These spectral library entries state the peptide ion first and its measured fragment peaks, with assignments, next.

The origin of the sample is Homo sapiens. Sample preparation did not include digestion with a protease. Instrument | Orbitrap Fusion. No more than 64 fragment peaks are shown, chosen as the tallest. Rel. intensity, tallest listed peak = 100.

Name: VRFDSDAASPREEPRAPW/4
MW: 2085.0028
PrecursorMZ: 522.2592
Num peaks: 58
116.070 2
120.080 2 b2-NH3^2+
167.055 2
173.473 9
239.149 3 b2-NH3
256.176 2 b2
299.061 3
302.059 5
302.150 3 y2
347.972 1
360.668 2 b6^2+
373.184 4 y3
416.034 1
418.034 4
426.721 1
497.756 2
518.269 10 b4
566.278 3
569.795 3
571.947 1 b15^3+
587.293 4 b5-H2O
595.964 1
599.115 7
599.276 4
601.109 6
604.302 1
605.303 8 b5
608.970 1
621.262 2
625.828 1
626.340 15 y5
630.816 1
648.829 3
674.842 4 y12-H2O^2+
702.321 2 b6-H2O
718.968 1
720.330 44 b6
763.363 1
773.366 1
791.365 17 b7
816.399 2
842.488 2
844.391 1 b8-H2O
862.401 3 b8
884.414 1
885.433 1
1037.528 2
1048.520 1
1137.578 40 y9
1224.611 81 y10
1277.637 11 y11-H2O
1295.648 100 y11
1366.684 52 y12
1418.319 1
1481.706 19 y13
1792.024 1
1821.249 1
1921.072 5
Conf.: 0.99

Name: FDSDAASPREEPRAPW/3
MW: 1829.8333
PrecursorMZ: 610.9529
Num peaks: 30
120.080 19 F immonium
136.075 2
173.469 2
191.117 1
203.066 1 internal DS
217.097 5
235.108 7 a2
249.159 1
263.102 7 b2
299.061 3
302.149 2 y2
355.069 15
415.037 1
497.190 4
626.340 12 y5
691.834 2
749.348 2
943.405 10
1058.436 3
1137.578 4 y9
1207.580 1 y10-NH3
1224.607 5 y10
1250.569 1
1295.651 19 y11
1366.685 45 y12
1481.710 20 y13
1550.732 4 y14-H2O
1568.743 100 y14
1665.764 12 y15-H2O
1683.769 62 y15
Conf.: 0.99